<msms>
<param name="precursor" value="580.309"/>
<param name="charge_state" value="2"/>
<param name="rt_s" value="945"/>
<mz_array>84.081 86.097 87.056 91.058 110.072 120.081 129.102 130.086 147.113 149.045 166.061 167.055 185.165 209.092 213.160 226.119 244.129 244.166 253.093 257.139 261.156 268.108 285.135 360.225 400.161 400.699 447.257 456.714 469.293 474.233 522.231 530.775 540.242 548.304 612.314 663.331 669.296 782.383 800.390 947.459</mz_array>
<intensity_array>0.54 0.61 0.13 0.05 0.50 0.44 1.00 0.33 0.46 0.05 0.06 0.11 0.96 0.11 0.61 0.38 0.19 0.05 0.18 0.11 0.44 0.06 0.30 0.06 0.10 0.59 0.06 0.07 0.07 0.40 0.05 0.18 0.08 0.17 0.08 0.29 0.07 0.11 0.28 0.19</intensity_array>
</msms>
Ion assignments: y1-H2O at 129.102, a2 at 185.165, imm L/I at 86.097, b2 at 213.160, b7++ at 400.699, imm K-NH3 at 84.081, imm H at 110.072, y1 at 147.113, imm F at 120.081, y2 at 261.156, y8++ at 474.233, y1-NH3 at 130.086, internal FH at 285.135, y6 at 663.331, b7 at 800.390, y2-NH3 at 244.129, y8 at 947.459, internal HD at 253.093, y9++ at 530.775, y5 at 548.304, imm N at 87.056, internal FH-CO at 257.139, b7-H2O at 782.383, internal FHD at 400.161, b5 at 612.314, y4 at 447.257, b3 at 360.225
Top candidate: VLFHDTSVNK - 99%
Mods: none; Formula: C52H82N14O16; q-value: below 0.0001; Source protein: Large ribosomal subunit protein bL31B (rpmE2, B6EHZ6); Protein positions: 12-21; Residues the ladder does not order: none

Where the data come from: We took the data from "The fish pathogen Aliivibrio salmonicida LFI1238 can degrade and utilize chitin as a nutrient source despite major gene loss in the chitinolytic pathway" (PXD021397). The sample material stems from Aliivibrio salmonicida LFI1238. Sample conditions: strain: LFI1238; medium: minimal medium with 1% beta-chitin as sole carbon source; time: mid-exponential phase. Protease: trypsin. The spectra come from Q Exactive, and fragmentation was by HCD.